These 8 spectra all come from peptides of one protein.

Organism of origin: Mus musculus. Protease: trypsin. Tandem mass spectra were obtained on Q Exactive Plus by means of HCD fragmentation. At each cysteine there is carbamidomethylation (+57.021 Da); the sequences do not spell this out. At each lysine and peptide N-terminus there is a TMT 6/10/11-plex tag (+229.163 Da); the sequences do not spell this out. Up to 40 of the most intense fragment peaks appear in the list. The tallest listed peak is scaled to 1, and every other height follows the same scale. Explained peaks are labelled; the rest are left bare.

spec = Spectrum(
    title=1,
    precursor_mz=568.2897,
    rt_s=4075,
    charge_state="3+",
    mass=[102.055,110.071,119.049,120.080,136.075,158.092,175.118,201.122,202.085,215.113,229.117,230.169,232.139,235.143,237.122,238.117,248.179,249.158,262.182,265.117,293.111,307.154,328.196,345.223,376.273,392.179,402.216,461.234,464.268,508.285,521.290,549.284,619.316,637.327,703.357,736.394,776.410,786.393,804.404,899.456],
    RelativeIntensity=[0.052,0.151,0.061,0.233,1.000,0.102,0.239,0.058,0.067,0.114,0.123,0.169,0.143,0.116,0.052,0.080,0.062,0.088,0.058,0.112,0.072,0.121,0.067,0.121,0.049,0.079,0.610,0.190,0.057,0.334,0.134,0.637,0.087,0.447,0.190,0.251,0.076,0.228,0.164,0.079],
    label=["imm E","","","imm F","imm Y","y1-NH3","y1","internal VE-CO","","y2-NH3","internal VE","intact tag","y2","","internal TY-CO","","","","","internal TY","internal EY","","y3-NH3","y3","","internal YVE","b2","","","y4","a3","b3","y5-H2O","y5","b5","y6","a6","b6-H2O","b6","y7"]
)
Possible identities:
- GDFPGTYVEYIGR - 0.99

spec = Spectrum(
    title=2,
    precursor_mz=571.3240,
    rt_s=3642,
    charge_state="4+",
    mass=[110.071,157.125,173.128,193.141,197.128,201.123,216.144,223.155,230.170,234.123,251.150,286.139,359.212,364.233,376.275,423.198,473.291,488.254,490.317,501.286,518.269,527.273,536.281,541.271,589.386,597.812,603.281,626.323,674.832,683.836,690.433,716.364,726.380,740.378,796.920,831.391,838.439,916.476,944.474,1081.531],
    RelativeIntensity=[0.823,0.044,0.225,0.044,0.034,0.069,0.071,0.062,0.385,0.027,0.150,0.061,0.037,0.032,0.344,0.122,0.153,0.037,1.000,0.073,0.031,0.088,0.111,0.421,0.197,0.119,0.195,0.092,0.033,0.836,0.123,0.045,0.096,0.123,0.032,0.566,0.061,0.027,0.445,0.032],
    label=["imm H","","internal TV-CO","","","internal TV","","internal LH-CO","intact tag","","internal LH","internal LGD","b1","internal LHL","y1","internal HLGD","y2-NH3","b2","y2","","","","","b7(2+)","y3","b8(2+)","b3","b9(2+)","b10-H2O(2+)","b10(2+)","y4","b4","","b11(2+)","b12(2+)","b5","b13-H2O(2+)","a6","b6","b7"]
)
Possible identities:
- EEDIDLHLGDILTVNK - 0.90

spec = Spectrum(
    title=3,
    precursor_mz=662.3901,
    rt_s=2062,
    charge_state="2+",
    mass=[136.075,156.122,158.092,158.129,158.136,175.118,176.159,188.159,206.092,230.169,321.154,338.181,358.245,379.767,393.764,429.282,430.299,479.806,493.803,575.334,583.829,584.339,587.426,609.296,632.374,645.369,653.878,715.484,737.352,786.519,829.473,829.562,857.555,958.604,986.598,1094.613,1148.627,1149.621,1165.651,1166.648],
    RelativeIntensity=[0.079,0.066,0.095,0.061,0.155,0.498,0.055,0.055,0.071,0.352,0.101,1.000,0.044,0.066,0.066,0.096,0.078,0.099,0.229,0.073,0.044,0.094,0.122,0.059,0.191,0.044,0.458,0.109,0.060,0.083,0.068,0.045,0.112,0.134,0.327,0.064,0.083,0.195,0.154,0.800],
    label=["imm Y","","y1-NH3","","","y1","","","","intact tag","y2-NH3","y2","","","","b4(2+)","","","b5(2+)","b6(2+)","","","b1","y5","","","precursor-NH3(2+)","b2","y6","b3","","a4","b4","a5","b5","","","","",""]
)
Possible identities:
- KQAAEYR - 0.99

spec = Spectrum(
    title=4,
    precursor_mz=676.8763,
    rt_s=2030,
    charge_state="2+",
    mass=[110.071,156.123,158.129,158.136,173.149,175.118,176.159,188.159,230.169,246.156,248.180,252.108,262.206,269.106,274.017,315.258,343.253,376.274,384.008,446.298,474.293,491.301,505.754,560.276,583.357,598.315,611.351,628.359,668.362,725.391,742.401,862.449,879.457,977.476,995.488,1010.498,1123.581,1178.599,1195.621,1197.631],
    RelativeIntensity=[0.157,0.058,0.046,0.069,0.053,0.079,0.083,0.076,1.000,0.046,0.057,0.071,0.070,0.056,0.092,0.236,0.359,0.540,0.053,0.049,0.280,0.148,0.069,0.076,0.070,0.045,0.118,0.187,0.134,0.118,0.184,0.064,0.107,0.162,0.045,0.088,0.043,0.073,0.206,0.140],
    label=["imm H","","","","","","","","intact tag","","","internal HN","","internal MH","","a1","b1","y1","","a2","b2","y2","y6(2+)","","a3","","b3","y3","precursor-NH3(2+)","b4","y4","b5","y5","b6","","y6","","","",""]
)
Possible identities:
- IMHNHDK - 0.99

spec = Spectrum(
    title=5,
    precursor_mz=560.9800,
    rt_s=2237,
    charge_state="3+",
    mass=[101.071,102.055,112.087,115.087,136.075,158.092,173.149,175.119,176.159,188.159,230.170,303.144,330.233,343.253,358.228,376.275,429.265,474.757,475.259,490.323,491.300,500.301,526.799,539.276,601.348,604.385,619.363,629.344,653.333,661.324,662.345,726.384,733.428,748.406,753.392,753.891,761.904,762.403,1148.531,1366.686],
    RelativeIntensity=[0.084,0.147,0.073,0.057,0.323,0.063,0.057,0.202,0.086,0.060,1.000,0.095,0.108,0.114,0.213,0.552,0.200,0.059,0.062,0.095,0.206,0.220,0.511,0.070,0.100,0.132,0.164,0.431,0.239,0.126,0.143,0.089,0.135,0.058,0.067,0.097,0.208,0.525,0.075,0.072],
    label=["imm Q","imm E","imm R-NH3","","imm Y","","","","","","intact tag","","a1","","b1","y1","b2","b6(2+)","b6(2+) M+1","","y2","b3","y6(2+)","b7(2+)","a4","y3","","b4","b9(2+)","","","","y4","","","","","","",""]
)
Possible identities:
- QAAEYREIDK - 0.99

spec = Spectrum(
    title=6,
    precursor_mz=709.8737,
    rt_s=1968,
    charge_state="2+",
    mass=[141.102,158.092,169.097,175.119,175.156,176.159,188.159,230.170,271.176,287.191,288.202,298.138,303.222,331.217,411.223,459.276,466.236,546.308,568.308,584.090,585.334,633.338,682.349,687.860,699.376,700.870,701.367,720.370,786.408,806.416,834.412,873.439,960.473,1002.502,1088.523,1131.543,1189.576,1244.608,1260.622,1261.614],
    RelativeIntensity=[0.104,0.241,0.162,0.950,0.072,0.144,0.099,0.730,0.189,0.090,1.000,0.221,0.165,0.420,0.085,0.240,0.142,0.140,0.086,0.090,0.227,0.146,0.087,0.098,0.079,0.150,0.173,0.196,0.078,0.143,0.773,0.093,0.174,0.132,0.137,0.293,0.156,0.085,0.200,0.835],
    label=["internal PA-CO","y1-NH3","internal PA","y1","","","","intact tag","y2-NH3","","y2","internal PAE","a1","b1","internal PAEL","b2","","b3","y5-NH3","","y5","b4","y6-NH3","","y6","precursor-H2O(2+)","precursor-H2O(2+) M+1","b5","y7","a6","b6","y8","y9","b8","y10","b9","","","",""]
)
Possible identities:
- TQSSSNPAELR - 0.99

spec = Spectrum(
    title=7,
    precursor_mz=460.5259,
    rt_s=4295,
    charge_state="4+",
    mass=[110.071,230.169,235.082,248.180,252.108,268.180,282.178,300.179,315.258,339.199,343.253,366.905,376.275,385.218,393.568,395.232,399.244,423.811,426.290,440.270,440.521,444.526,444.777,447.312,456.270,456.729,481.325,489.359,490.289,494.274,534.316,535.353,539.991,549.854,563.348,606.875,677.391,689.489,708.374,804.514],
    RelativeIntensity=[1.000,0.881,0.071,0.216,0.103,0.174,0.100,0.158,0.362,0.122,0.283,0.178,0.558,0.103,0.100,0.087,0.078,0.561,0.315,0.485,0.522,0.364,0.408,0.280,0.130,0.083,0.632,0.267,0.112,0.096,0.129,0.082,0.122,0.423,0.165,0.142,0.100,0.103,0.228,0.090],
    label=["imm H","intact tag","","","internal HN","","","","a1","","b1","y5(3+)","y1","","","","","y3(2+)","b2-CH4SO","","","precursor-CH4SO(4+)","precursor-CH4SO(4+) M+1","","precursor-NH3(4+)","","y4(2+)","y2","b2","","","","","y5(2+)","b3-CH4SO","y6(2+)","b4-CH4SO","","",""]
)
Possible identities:
- IM(ox)HNHDKLK - 0.99

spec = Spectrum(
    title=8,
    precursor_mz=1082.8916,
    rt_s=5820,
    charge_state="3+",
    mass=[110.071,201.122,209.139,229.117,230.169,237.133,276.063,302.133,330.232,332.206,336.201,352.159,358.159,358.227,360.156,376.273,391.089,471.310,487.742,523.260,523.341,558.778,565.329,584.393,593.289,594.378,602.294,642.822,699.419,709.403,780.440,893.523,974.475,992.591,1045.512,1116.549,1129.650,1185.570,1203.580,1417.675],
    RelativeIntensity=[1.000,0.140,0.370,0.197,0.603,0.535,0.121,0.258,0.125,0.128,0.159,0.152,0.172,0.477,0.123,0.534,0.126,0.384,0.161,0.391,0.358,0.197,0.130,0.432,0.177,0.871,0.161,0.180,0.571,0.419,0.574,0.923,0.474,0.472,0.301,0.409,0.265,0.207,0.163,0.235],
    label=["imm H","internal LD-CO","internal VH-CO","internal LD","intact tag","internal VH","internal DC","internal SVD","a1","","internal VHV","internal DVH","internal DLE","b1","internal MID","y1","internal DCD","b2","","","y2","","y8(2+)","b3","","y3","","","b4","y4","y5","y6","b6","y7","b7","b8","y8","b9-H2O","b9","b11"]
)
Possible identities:
- QLLDCDAASVDLEMIDVHVLADAFK - 0.99

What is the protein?
Phosphatidylinositol 3-kinase regulatory subunit alpha (Pik3r1, P26450).

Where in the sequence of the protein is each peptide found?
EEDIDLHLGDILTVNK (19-34), GDFPGTYVEYIGR (67-79), TQSSSNPAELR (152-162), QLLDCDAASVDLEMIDVHVLADAFK (163-187), IMHNHDK (524-530), IMHNHDKLK (524-532), KQAAEYR (551-557), QAAEYREIDK (552-561).

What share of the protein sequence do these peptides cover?
12% (85 of 724 residues).